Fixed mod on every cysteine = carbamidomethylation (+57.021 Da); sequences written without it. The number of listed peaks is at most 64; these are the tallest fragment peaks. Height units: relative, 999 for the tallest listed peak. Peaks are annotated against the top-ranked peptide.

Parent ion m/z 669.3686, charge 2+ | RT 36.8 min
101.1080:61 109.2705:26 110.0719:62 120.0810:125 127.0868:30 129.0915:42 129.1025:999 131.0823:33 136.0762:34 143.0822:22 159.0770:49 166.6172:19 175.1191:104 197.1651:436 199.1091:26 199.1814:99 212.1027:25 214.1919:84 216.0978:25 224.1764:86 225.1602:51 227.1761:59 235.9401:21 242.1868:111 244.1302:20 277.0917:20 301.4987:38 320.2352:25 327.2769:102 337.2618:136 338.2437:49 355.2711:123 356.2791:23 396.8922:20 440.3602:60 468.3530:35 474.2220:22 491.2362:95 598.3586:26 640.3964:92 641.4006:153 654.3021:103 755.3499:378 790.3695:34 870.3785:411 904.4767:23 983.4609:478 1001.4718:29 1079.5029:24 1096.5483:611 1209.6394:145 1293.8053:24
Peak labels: a1 (101.11); Imm-Y (136.08); y1 (175.12); internal II-28 (199.18); a2 (214.19); b2-18 (224.18); b2-17 (225.16); internal II (227.18); b2 (242.19); a3 (327.28); b3-18 (337.26); b3-17 (338.24); b3 (355.27); a4 (440.36); b4 (468.35); y5 (491.24); y6 (654.30); y7 (755.35); y8 (870.38); y9 (983.46); y10 (1096.55); y11 (1209.64)
Interpretation: KIIIDTYGGMAR
Estimated probability: 99%
Calculated mass: 1336.7173 Da
Precursor mass error: +4.0 ppm
Explained intensity: 58%
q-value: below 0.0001
Order not shown by the fragments: G8-A11

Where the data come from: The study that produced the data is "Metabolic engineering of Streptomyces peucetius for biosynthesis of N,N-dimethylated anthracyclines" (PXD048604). Sample source (organism): Streptomyces peucetius subsp. caesius. Digestion of the proteins employed trypsin. Tandem mass spectra were obtained on Q Exactive HF by means of HCD fragmentation.